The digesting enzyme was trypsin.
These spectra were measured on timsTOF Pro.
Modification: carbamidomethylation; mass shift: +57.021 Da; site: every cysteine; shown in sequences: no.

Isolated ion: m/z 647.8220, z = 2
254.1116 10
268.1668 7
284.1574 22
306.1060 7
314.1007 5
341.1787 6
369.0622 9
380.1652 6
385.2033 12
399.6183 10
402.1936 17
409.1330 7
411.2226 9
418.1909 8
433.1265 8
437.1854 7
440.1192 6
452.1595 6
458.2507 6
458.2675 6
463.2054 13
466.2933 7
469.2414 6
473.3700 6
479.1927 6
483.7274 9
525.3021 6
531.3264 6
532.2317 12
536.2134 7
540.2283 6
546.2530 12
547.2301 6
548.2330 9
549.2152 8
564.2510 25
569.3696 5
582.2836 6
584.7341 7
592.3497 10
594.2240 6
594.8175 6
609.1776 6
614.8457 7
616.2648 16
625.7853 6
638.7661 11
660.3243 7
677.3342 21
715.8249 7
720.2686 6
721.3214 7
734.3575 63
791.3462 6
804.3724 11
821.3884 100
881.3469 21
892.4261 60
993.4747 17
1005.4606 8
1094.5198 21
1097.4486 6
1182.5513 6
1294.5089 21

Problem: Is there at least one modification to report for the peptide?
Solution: No, none to report.

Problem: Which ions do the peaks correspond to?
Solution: 463.2054 = y3; 564.2510 = y4; 677.3342 = y5; 734.3575 = y6; 821.3884 = y7; 892.4261 = y8; 993.4747 = y9; 1094.5198 = y10; 547.2301 = y4-NH3; 402.1936 = y7-H2O²⁺; 284.1574 = b3-H2O; 385.2033 = b4-H2O

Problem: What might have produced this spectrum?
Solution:
1. ISTTASGLTCQR (0.99)

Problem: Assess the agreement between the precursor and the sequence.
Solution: Referenced to the computed m/z of 647.8246, the error is -4.1 ppm.

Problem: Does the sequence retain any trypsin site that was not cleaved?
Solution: None were missed.

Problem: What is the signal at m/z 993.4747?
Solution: That peak, m/z 993.4747, is y9: the last 9 residues (TASGLTCQR), charge 1+.